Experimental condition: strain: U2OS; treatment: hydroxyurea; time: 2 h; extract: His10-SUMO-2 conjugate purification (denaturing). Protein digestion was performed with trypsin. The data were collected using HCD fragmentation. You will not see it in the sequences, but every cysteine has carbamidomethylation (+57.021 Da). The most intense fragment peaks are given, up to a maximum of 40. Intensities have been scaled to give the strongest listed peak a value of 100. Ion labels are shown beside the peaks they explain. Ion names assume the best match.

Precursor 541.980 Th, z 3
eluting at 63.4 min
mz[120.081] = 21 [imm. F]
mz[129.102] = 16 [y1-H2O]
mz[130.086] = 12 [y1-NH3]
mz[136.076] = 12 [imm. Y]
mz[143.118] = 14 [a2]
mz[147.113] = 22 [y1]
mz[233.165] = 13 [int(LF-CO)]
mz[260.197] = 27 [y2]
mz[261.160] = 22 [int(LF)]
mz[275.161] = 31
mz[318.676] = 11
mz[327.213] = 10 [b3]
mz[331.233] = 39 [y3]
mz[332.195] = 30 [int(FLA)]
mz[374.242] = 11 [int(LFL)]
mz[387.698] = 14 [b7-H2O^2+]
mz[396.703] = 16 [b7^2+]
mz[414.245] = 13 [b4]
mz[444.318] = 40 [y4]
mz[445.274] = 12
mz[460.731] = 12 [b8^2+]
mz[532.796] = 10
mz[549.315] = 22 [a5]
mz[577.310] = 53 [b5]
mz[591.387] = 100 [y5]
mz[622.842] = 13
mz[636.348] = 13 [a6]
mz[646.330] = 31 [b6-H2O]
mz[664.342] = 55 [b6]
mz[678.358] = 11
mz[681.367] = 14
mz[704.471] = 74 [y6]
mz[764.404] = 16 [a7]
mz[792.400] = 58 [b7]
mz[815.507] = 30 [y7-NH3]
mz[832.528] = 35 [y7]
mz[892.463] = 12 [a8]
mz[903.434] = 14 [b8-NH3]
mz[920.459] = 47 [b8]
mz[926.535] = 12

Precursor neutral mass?
1622.918 Da, where the mass equals 3 times (m/z − 1.00728).

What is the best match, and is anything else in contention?
AVRSYSQQLFLALK 99%

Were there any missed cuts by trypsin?
1 skipped, after R3.

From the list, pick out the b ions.
b3, b4, b5, b6, b7 and b8.

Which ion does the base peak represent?
The annotation at m/z 591.387 is y5, which stands for the last 5 residues (FLALK), charge 1+.